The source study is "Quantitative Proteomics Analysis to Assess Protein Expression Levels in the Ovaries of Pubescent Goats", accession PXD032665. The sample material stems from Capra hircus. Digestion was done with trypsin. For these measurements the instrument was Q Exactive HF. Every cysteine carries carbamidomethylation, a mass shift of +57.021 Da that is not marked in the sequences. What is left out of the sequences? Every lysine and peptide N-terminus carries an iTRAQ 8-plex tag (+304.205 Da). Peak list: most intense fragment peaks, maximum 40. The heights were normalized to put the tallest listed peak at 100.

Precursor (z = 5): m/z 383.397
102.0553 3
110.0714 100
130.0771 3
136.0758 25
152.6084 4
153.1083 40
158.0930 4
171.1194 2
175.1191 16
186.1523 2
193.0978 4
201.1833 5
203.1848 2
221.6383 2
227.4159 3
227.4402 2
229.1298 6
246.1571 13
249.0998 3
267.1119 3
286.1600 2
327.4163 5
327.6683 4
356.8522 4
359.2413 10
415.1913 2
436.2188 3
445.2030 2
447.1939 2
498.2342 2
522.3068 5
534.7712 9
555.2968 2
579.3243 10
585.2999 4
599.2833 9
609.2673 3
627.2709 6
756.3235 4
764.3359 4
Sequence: HEERPDEHGYIAR
Confidence: 0.99
Runners-up: none
Chemical formula: C75[13C]7H125N26[15N]O26; Calculated monoisotopic mass: 1911.9494 Da; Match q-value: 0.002; Precursor neutral mass: 1911.949 Da
Ions assigned: immonium H 110.0714 | immonium Y 136.0758 | y1 175.1191 | y2 246.1571 | y3 359.2413 | y5 579.3243 | b6 2+ 534.7712 | b7 2+ 599.2833 | y2-NH3 229.1298 | y4 522.3068 | y1-NH3 158.0930 | b6 3+ 356.8522 | immonium E 102.0553 | b1 2+ 221.6383 | int ERPD 498.2342 | b2 2+ 286.1600 | int EER 415.1913